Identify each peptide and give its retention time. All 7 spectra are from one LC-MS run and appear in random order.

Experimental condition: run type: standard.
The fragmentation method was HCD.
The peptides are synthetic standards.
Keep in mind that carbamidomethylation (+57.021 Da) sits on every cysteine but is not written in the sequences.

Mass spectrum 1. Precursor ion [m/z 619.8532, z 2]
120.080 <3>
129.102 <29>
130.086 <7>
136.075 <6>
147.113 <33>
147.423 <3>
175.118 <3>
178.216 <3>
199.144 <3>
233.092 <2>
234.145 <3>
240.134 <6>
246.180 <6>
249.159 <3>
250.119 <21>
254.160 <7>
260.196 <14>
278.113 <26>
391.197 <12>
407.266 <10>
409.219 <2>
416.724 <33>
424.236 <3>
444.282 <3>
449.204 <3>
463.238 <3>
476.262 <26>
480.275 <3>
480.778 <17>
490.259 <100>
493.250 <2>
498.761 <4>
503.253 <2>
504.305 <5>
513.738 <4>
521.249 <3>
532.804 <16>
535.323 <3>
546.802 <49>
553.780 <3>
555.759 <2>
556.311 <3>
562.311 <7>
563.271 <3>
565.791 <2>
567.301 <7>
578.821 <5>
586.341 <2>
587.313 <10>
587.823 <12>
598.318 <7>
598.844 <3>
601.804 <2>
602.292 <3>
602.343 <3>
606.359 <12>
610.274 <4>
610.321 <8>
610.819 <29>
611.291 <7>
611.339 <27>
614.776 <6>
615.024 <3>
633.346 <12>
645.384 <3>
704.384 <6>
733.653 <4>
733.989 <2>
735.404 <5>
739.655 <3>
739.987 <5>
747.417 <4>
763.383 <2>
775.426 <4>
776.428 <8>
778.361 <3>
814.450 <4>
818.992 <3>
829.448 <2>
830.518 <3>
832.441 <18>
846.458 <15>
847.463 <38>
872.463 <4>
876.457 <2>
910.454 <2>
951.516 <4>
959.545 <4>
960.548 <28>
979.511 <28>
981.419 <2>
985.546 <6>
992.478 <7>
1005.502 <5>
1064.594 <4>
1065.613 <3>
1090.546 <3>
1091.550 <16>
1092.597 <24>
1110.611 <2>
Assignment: PRIHEAQFIK, probability 0.99
Peak identities: 490.259 = b8++; 546.802 = b9++; 147.113 = y1; 416.724 = b7++; 129.102 = y1-H2O; 979.511 = b8; 611.339 = precursor-NH3++; 1092.597 = b9; 832.441 = b7; 260.196 = y2; 606.359 = y5; 633.346 = b5; 407.266 = y3; 130.086 = y1-NH3; 254.160 = b2; 985.546 = y8; 704.384 = b6; 504.305 = b4; 735.404 = y6; 1064.594 = a9; 951.516 = a8; 872.463 = y7; 535.323 = y4; 120.080 = immonium F
Likely also present: NYIAMNRGAVK/2 at m/z 618.83, with 246.180 = y2; 278.113 = b2; 391.197 = b3; 775.426 = y7; 846.458 = y8; 959.545 = y9; 1090.546 = b10
Retention time: 21.8 min

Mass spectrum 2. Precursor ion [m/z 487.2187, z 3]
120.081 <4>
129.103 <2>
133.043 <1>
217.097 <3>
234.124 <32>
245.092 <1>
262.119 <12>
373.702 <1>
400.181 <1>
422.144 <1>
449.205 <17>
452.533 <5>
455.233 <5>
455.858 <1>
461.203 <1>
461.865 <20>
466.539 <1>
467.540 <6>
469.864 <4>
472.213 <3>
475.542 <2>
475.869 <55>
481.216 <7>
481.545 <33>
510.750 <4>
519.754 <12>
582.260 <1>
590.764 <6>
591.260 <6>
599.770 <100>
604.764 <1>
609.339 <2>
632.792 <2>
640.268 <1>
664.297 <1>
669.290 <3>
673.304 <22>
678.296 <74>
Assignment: NFCEYHGKNYK, probability 0.99
Peak identities: 599.770 = y9++; 481.545 = precursor-NH3+++; 234.124 = a2; 673.304 = y10++; 449.205 = y10+++; 519.754 = y8++; 262.119 = b2; 481.216 = precursor-H2O+++; 591.260 = y9-NH3++; 590.764 = y9-H2O++; 455.233 = y7++; 120.081 = immonium F; 510.750 = y8-H2O++; 609.339 = y5; 129.103 = y1-H2O; 373.702 = y6++; 245.092 = b2-NH3; 133.043 = immonium C(cam); 664.297 = y10-H2O++; 400.181 = y9+++
Retention time: 15.6 min

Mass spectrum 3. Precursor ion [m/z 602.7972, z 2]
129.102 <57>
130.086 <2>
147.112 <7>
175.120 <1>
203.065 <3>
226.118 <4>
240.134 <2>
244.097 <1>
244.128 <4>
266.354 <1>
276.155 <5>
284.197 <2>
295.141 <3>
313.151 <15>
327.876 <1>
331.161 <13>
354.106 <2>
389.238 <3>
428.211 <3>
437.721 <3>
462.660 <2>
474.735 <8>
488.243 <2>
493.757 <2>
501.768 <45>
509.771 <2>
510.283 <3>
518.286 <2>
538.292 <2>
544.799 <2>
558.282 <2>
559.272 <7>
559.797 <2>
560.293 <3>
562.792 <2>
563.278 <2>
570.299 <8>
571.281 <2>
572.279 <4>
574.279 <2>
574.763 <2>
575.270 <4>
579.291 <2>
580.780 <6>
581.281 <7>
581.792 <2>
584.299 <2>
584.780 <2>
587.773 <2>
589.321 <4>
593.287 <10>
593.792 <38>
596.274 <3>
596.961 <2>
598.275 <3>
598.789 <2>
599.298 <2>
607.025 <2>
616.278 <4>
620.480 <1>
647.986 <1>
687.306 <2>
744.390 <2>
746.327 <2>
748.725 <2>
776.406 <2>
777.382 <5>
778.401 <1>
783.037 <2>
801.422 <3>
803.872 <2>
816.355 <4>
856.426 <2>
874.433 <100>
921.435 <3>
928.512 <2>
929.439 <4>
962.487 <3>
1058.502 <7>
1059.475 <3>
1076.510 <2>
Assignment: SDKPGMAEIEK, probability 0.99
Peak identities: 874.433 = y8; 129.102 = y1-H2O; 501.768 = y9++; 593.792 = precursor-H2O++; 313.151 = b3-H2O; 331.161 = b3; 147.112 = y1; 559.272 = y10++; 777.382 = y7; 276.155 = y2; 244.128 = int DK; 816.355 = b8; 929.439 = b9; 589.321 = y5; 616.278 = b6; 428.211 = b4; 598.275 = b6-H2O; 389.238 = y3; 437.721 = y8++; 203.065 = b2; 856.426 = y8-H2O; 687.306 = b7; 518.286 = y4; 130.086 = y1-NH3
Retention time: 20.1 min

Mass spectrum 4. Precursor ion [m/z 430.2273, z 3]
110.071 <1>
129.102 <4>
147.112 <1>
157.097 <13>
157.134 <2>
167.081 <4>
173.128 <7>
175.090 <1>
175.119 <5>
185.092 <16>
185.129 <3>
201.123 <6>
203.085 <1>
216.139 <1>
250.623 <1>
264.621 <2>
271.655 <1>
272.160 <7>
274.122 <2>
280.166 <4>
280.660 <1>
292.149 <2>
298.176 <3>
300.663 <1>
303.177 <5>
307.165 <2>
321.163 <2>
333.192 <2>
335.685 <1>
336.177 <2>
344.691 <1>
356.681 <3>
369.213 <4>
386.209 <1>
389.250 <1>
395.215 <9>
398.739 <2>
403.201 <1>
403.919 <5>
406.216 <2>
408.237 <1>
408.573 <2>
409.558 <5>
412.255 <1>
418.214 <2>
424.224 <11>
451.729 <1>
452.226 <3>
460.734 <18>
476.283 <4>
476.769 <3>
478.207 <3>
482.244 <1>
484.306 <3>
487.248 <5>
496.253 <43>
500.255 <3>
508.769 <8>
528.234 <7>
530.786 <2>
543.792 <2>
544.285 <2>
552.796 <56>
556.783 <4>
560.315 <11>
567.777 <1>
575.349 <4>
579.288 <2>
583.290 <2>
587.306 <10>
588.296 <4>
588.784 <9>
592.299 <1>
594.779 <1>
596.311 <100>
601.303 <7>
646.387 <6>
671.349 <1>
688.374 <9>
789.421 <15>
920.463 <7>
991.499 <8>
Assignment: PSLAMTQEKQR, probability 0.99
Peak identities: 596.311 = y10++; 552.796 = y9++; 496.253 = y8++; 460.734 = y7++; 185.092 = b2; 789.421 = y6; 157.097 = a2; 424.224 = precursor-H2O+++; 560.315 = y4; 587.306 = y10-H2O++; 688.374 = y5; 395.215 = y6++; 991.499 = y8; 601.303 = b6; 272.160 = int SLA; 920.463 = y7; 173.128 = int SL-CO; 201.123 = int SL; 175.119 = y1; 303.177 = y2; 487.248 = y8-H2O++; 280.166 = b3-H2O; 369.213 = b4; 167.081 = b2-H2O; 298.176 = b3; 500.255 = b5; 185.129 = int LA; 452.226 = y7-NH3++; 543.792 = y9-H2O++; 157.134 = int LA-CO; 336.177 = y5-NH3++; 544.285 = y9-NH3++; 583.290 = b6-H2O; 451.729 = y7-H2O++; 175.090 = int AM-CO; 271.655 = y4-H2O++; 386.209 = y6-H2O++; 403.201 = int SLAM; 335.685 = y5-H2O++; 216.139 = y3++; 203.085 = int AM; 344.691 = y5++; 671.349 = y5-NH3; 280.660 = y4++; 482.244 = b5-H2O
Retention time: 18.8 min

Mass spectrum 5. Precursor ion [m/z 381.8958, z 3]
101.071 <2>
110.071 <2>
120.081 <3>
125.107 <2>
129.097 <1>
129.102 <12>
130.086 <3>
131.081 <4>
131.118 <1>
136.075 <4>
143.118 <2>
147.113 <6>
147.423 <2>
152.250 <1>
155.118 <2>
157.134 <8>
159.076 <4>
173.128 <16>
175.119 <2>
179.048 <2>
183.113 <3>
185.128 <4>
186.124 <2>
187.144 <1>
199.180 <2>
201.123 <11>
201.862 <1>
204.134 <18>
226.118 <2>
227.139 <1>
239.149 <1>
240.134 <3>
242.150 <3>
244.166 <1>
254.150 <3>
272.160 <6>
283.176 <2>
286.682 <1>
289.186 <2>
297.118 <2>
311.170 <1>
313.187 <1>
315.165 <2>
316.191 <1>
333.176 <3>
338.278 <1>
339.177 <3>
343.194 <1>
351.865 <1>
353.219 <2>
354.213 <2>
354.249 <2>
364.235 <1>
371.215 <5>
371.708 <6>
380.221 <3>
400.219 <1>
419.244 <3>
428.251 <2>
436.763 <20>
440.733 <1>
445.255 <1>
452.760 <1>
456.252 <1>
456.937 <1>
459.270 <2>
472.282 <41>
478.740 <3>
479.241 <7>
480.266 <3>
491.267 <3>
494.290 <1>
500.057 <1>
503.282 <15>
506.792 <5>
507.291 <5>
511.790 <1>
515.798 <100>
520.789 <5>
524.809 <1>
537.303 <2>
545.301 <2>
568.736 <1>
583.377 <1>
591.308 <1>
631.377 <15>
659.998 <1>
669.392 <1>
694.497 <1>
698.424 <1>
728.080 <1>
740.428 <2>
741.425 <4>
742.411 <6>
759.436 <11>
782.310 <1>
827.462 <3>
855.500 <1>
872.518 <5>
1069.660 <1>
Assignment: LSALQKGLEGK, probability 0.99
Peak identities: 515.798 = y10++; 472.282 = y9++; 436.763 = y8++; 204.134 = y2; 173.128 = a2; 503.282 = y5; 631.377 = y6; 129.102 = y1-H2O; 201.123 = b2; 759.436 = y7; 157.134 = int AL-CO; 272.160 = b3; 147.113 = y1; 371.708 = y7-NH3++; 742.411 = y7-NH3; 872.518 = y8; 507.291 = y10-H2O++ 13C; 371.215 = y7-H2O++; 506.792 = y10-H2O++; 159.076 = int SA; 131.081 = int SA-CO; 185.128 = int AL; 741.425 = y7-H2O; 380.221 = y7++; 242.150 = int LQ; 183.113 = b2-H2O; 333.176 = y3; 130.086 = y1-NH3; 254.150 = b3-H2O; 315.165 = y3-H2O; 428.251 = y4-H2O; 186.124 = y2-H2O; 101.071 = immonium Q; 313.187 = int ALQ; 400.219 = int SALQ; 698.424 = b7; 855.500 = y8-NH3; 316.191 = y6++; 244.166 = a3
Retention time: 24.7 min

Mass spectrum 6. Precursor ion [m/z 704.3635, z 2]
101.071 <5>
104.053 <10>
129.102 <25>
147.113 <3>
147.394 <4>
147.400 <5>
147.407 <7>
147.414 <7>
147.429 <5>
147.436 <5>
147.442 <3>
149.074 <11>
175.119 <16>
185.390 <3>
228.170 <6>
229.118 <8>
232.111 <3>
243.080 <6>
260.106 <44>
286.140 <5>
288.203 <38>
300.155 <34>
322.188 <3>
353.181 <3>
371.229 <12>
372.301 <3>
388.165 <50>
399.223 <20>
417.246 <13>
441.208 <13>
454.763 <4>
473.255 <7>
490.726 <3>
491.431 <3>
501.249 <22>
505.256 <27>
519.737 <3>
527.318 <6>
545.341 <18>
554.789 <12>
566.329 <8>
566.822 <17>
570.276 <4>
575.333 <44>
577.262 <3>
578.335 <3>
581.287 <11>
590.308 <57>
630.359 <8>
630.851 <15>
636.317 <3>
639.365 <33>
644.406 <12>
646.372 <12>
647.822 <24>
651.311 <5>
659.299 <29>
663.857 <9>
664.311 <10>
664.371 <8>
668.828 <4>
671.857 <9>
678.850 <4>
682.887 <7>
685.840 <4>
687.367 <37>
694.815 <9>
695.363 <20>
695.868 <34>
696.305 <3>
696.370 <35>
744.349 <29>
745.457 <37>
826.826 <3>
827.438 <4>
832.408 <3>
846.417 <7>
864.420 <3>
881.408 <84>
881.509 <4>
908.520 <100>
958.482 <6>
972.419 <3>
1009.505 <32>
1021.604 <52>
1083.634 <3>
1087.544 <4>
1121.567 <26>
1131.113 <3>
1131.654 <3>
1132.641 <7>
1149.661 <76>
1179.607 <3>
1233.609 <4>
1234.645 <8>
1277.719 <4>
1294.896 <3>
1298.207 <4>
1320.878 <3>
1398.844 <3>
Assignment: IDAVKHYMQFR, probability 0.99
Peak identities: 881.408 = y6; 590.308 = y9++; 696.370 = precursor-H2O++ 13C2; 300.155 = b3; 695.868 = precursor-H2O++ 13C; 1009.505 = y7; 744.349 = y5; 505.256 = y7++; 647.822 = y10++; 399.223 = b4; 695.363 = precursor-H2O++; 175.119 = y1; 441.208 = y6++; 646.372 = b6-H2O; 371.229 = a4; 554.789 = y8++; 581.287 = y4; 104.053 = immonium M; 664.371 = b6; 229.118 = b2; 527.318 = b5; 958.482 = b8; 101.071 = immonium Q; 286.140 = int DAV; 827.438 = b7; 1233.609 = b10; 1179.607 = y9; 322.188 = y2
Retention time: 28.9 min

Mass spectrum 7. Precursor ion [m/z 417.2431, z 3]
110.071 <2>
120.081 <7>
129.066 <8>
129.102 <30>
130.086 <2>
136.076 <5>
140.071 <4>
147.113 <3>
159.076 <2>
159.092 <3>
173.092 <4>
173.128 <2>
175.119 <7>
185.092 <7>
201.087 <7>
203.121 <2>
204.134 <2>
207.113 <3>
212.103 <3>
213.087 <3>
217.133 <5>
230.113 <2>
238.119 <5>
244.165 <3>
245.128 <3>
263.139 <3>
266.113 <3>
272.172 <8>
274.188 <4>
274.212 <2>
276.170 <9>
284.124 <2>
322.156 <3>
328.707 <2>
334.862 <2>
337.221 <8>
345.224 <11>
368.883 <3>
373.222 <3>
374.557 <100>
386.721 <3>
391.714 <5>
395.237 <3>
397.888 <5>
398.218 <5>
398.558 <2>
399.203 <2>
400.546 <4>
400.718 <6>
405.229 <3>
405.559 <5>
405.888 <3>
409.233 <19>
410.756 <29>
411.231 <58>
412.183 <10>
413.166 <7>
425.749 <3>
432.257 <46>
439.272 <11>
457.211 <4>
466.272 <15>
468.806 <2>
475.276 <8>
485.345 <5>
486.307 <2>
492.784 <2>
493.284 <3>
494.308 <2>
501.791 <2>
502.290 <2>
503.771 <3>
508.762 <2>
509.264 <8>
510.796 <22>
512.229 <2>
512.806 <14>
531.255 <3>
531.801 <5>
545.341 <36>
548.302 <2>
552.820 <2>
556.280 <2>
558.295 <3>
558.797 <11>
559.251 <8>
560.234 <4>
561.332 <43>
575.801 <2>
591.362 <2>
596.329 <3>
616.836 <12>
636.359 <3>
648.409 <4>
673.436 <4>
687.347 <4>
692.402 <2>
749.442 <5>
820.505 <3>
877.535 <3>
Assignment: GAPFKLNLHPR, probability 0.99
Peak identities: 374.557 = y9+++; 561.332 = y9++; 409.233 = y3; 512.806 = y8++; 439.272 = y7++; 129.066 = b2; 272.172 = y2; 120.081 = immonium F; 175.119 = y1; 749.442 = y6; 636.359 = y5; 877.535 = y7; 552.820 = y9-NH3++; 110.071 = immonium H
Likely also present: QTAEFKLSAVR/3 at m/z 417.23, with 230.113 = b2; 274.188 = y2; 345.224 = y3; 432.257 = y4; 545.341 = y5; 673.436 = y6; 820.505 = y7
Retention time: 30.0 min